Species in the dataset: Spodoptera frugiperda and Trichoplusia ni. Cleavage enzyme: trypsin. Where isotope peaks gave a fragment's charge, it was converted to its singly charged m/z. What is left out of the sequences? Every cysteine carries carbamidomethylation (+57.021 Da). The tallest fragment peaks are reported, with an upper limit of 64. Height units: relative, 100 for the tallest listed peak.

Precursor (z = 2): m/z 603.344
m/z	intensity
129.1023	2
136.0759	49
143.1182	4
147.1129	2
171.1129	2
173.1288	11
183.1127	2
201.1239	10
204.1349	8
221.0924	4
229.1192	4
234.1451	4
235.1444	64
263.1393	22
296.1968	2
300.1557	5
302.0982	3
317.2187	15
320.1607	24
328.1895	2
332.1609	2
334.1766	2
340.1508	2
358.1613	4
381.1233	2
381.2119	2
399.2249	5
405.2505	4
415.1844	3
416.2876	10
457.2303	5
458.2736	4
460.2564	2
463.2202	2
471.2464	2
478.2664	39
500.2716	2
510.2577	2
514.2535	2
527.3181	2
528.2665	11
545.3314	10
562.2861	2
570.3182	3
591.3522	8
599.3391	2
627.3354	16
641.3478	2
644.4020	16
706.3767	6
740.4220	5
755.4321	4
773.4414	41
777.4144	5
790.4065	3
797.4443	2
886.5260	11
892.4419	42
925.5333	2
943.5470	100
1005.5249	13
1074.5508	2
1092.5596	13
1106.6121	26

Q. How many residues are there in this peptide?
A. 11 residues in total.

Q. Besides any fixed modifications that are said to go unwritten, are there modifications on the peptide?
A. No, nothing to report.

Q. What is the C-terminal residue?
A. K, lysine.

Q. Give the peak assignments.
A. 147.1129 y1 | 204.1349 y2 | 317.2187 y3 | 416.2876 y4 | 545.3314 y5 | 644.4020 y6 | 773.4414 y7 | 886.5260 y8 | 943.5470 y9 | 1106.6121 y10 | 263.1393 b2 | 320.1607 b3 | 562.2861 b5 | 790.4065 b7 | 129.1023 y1-H2O | 527.3181 y5-H2O | 755.4321 y7-H2O | 925.5333 y9-H2O | 235.1444 a2 | 143.1182 int GI-CO | 171.1129 int GI | 201.1239 int EV-CO | 221.0924 int YG | 229.1192 int EV | 300.1557 int GIE | 328.1895 int VEV | 334.1766 int YGI | 340.1508 int EVE-H2O | 358.1613 int EVE | 399.2249 int GIEV | 457.2303 int EVEV | 463.2202 int YGIE | 471.2464 int IEVE | 136.0759 immonium Y

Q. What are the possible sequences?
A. VYGIEVEVLGK (confidence 99%)

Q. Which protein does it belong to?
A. procollagen-lysine 5-dioxygenase (LOC113495745, A0A7E5VQ53, Trichoplusia ni), residues 74 to 84.

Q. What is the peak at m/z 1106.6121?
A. Peak at m/z 1106.6121, assigned y10: the last 10 residues (YGIEVEVLGK), charge 1+.

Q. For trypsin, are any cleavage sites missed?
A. No, none.